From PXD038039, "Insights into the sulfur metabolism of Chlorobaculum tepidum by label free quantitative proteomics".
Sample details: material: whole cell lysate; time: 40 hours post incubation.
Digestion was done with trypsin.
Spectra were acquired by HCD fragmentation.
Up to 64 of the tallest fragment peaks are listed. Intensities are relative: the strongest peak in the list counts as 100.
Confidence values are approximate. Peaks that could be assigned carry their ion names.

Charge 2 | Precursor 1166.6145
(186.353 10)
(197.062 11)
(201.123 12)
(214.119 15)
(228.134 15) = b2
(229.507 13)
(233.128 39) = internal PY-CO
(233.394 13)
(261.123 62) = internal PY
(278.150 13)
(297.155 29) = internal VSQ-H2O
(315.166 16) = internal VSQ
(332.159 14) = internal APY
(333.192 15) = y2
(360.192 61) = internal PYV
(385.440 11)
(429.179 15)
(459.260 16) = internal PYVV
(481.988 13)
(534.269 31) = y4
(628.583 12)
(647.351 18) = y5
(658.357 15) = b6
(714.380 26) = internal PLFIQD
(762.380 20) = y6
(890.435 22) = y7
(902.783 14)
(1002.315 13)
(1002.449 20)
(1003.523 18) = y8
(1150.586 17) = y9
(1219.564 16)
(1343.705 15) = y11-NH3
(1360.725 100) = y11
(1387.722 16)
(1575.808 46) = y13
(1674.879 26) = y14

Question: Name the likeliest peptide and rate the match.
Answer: LNAPYVVSQPLFIQDINSWK
Conf.: probable

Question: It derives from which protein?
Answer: magnesium chelatase (CT1955, H2VFJ5), residues 351 to 370.

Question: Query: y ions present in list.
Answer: y2, y4, y5, y6, y7, y8, y9, y11, y13 and y14.

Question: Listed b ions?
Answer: b2 and b6.